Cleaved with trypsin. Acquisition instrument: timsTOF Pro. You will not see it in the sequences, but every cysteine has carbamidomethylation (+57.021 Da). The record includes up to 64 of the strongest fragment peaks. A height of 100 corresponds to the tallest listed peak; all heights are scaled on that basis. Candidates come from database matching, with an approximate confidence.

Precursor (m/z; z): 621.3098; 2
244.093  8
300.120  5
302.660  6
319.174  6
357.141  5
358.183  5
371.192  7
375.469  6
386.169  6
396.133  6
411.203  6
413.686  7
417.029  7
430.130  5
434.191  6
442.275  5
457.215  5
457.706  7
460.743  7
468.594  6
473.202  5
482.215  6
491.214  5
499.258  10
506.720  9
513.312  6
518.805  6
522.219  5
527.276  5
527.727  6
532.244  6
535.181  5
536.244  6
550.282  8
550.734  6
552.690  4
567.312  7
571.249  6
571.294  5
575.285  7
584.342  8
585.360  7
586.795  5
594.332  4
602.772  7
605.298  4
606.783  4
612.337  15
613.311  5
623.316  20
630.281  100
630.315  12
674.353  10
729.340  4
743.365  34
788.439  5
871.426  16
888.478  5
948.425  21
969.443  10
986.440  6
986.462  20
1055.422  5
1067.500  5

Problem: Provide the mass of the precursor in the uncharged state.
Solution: It is 1240.605 Da, since (m/z − 1.00728) × 2 gives that value.

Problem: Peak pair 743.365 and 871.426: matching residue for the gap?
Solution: A difference of 128.061 is observed; it matches glutamine (Q), residue mass 128.059.

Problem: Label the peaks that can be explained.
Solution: 630.281: y5 | 743.365: y6 | 986.462: y8 | 871.426: y7 | 612.337: b6 | 969.443: y8-NH3 | 499.258: b5 | 584.342: a6 | 550.282: y9(2+) | 371.192: b4 | 1067.500: b10 | 594.332: b6-H2O

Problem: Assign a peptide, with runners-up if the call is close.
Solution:
  AALDQLPDDQR: very high, 99%

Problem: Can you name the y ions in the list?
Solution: y5, y6, y7, y8 and y9.